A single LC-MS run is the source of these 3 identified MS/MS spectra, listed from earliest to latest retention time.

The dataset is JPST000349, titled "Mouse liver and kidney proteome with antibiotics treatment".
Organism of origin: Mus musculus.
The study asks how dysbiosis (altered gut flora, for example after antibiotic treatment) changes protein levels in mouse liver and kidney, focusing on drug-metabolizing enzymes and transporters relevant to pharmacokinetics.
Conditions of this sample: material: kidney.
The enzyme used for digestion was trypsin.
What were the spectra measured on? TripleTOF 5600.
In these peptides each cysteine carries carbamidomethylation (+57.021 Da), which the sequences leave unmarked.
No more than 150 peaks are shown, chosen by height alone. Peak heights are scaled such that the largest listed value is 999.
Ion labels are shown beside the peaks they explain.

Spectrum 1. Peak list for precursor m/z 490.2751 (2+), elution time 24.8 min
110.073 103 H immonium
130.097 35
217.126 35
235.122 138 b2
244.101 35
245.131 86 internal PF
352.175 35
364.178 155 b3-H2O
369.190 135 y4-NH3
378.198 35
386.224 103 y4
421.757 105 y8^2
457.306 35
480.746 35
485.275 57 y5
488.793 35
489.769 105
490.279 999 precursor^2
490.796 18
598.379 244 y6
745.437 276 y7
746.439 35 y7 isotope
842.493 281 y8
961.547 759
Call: HPFIVPGGR, probability 99%
Order not shown by the fragments: P6-R9

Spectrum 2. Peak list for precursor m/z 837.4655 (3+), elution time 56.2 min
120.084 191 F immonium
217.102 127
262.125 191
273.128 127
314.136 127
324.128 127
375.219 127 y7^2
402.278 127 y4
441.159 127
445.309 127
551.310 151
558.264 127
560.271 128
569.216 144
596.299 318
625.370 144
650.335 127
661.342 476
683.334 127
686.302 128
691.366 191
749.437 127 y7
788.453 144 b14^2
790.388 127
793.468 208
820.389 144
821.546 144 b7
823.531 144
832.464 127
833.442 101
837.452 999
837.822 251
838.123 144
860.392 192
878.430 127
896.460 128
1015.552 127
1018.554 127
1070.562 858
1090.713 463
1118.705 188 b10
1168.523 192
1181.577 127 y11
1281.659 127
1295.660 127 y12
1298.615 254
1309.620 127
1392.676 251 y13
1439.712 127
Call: RILNKPVPSLPNMDSVFAEAIAK, probability 90%
Order not shown by the fragments: R1-V7, P8-L10, M13-D14, S15-V16, F17-E19, A20-K23

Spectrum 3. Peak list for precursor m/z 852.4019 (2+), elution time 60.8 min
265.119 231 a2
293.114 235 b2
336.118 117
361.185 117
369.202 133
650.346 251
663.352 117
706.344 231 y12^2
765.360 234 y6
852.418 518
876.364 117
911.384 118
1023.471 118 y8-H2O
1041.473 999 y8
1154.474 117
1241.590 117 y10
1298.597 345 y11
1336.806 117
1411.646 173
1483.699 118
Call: YELGSIFEDTCLTR, probability 90%
Order not shown by the fragments: Y1-E2, S5-I6, F7-E8, D9-R14